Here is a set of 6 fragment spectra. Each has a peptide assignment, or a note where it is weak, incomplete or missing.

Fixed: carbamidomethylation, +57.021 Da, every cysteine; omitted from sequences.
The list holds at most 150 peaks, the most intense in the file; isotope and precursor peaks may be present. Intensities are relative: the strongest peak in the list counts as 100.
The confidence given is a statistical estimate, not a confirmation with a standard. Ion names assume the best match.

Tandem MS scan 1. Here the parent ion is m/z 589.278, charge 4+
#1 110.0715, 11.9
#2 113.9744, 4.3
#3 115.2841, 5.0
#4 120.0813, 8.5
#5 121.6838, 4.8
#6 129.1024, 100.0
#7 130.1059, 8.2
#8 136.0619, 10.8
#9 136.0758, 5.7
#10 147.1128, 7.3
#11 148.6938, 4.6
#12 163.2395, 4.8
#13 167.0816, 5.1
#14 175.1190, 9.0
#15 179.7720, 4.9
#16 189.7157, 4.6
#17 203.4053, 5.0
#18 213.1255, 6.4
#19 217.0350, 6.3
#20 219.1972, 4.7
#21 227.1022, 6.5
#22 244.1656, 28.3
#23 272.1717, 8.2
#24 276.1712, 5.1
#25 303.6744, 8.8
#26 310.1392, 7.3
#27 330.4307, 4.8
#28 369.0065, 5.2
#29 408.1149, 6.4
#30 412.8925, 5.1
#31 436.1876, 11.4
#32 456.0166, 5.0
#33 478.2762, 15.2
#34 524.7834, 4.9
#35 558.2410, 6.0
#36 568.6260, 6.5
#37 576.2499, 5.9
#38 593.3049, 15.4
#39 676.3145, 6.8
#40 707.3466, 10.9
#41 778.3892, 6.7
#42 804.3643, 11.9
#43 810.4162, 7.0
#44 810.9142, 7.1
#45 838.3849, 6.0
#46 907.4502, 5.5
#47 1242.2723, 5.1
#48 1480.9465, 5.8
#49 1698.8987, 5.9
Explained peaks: nothing assigned
Peptide matches: no reliable match
Precursor neutral mass: 2353.083 Da

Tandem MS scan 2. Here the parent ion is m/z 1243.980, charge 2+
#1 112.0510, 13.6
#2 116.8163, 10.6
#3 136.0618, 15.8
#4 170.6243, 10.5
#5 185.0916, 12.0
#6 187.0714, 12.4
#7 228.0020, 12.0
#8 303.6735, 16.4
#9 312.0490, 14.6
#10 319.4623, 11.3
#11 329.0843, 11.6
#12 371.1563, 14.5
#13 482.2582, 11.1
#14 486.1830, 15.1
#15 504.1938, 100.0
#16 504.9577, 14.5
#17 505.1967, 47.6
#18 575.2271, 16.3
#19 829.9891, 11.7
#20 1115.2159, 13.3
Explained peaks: nothing assigned
Peptide matches: unknown
Precursor neutral mass: 2485.945 Da

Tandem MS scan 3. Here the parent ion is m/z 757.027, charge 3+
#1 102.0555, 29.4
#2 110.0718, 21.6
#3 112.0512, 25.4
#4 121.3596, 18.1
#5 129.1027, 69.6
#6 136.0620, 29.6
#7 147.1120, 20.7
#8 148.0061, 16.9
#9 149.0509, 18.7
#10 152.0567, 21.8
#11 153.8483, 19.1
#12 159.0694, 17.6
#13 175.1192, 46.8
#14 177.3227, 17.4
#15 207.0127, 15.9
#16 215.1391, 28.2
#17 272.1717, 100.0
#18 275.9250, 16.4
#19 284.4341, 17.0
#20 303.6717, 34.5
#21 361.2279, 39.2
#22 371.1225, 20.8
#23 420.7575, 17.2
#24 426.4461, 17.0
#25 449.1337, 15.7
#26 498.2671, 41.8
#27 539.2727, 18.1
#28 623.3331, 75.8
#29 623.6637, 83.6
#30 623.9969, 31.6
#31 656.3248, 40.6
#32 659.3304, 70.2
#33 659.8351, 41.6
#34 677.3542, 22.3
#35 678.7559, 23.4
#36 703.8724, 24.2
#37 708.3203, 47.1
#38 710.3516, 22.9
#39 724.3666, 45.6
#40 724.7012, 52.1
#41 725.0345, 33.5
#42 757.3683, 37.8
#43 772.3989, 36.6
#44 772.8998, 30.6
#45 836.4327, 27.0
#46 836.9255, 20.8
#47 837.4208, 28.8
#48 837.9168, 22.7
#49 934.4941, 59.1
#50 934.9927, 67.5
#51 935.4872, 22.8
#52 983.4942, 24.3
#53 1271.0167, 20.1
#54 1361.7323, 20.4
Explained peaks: nothing assigned
Peptide matches: no confident match
Precursor neutral mass: 2268.059 Da

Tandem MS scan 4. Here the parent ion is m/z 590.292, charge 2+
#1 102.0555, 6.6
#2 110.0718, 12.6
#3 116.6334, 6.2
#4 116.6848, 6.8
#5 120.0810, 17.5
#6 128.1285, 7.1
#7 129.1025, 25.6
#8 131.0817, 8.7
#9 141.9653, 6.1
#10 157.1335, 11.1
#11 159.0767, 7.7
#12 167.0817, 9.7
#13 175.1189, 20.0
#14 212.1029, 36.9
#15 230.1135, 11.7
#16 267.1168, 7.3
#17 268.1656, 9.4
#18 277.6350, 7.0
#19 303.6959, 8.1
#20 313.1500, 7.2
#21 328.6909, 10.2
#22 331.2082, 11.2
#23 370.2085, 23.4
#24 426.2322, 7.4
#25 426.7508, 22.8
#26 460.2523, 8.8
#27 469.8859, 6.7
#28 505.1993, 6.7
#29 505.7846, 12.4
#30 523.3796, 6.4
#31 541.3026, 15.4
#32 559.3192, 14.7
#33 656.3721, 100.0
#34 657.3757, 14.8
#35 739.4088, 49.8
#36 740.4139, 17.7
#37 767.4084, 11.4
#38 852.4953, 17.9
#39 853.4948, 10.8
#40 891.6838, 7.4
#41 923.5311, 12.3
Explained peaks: nothing assigned
Peptide matches: no reliable match
Precursor neutral mass: 1178.569 Da

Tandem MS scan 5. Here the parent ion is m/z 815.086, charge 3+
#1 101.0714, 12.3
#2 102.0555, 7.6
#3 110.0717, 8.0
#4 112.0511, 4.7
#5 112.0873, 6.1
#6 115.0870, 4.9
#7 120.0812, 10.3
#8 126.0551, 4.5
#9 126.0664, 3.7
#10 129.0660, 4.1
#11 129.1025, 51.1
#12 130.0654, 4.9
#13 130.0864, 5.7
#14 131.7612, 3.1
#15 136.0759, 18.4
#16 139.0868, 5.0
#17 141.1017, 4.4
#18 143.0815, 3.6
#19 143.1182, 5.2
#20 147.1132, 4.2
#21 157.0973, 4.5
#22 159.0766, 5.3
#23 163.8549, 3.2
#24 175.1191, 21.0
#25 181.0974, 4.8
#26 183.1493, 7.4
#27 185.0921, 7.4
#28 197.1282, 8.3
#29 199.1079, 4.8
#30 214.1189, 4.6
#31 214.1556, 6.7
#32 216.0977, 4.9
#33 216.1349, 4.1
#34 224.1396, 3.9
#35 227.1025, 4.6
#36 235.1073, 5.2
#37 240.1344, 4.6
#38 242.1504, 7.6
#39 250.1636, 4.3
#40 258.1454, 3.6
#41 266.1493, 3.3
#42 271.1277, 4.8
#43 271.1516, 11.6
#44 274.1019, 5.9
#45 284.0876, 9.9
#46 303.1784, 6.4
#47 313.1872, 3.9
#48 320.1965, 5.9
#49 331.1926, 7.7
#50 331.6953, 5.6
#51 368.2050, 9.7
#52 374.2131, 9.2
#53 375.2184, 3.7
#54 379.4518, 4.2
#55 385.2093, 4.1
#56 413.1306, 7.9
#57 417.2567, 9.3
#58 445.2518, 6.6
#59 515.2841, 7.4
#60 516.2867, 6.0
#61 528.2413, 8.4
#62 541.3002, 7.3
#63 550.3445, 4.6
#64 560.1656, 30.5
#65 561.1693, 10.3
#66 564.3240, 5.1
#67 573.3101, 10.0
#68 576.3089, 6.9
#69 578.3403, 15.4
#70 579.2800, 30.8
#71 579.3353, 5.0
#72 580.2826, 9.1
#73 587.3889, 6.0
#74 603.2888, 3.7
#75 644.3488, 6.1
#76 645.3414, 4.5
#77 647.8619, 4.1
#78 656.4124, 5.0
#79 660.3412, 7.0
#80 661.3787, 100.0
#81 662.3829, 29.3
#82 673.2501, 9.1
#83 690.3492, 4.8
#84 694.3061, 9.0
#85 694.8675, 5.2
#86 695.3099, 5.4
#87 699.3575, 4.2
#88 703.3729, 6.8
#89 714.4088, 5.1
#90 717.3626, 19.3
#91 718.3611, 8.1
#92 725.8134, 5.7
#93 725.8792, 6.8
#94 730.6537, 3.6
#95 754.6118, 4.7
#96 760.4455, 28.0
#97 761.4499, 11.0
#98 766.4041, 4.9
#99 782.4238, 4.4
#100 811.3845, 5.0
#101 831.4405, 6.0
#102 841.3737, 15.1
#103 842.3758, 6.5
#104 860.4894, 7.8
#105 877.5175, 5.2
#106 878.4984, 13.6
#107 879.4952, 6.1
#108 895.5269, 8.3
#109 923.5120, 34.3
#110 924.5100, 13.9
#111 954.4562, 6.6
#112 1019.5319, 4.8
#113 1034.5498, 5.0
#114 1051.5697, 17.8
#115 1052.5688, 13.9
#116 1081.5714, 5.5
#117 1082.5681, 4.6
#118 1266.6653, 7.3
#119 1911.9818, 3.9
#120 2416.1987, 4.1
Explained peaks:
101.07: a1
102.06: imm(E)
112.09: imm(R-NH3)
120.08: imm(F)
136.08: imm(Y)
175.12: y1
214.16: a2
224.14: b2-H2O
242.15: b2
331.19: y6++
331.70: y6++ isotope
385.21: internal LPSS
417.26: y4
528.24: internal PSSQQ
564.32: y5
644.35: y6-NH3
645.34: y6-NH3 isotope
661.38: y6
662.38: y6 isotope
717.36: y13-NH3++
725.88: y13++
760.45: y7
761.45: y7 isotope
782.42: y14++
895.53: b8-H3PO4
923.51: y8
924.51: y8 isotope
1034.55: y9-NH3
1051.57: y9
1052.57: y9 isotope
1266.67: y11
Peptide matches:
#1 QLLKTES[+79.9663]LPSSQQYVPFGGKR: 50%
#2 QLLKT[+79.9663]ESLPSSQQYVPFGGKR: 45%
Precursor neutral mass: 2442.236 Da

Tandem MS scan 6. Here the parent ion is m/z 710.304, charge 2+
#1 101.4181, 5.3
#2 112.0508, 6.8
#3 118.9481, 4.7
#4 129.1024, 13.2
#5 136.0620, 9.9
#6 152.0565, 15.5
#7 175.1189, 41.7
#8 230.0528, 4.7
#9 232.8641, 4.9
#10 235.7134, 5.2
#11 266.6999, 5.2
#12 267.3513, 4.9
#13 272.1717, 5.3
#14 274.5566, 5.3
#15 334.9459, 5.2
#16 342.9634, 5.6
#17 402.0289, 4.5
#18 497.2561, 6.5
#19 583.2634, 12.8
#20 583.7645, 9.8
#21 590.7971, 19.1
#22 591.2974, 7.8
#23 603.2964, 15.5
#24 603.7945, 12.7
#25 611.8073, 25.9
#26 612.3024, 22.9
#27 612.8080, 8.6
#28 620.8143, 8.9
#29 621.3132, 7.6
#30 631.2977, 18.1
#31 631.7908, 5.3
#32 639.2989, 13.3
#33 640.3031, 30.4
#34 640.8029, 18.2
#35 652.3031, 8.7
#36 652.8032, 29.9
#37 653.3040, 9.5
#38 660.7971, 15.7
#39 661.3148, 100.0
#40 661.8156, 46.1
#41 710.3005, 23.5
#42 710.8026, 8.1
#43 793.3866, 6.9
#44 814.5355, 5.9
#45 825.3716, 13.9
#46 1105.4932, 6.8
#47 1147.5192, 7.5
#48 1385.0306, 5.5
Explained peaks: nothing assigned
Peptide matches: none found
Precursor neutral mass: 1418.593 Da

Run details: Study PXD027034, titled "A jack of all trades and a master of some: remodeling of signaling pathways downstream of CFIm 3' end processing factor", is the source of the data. The sample derives from Homo sapiens. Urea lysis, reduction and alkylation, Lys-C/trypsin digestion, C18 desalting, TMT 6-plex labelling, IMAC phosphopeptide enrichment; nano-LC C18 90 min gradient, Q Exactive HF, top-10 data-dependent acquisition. The experiment used Q Exactive HF as its mass spectrometer.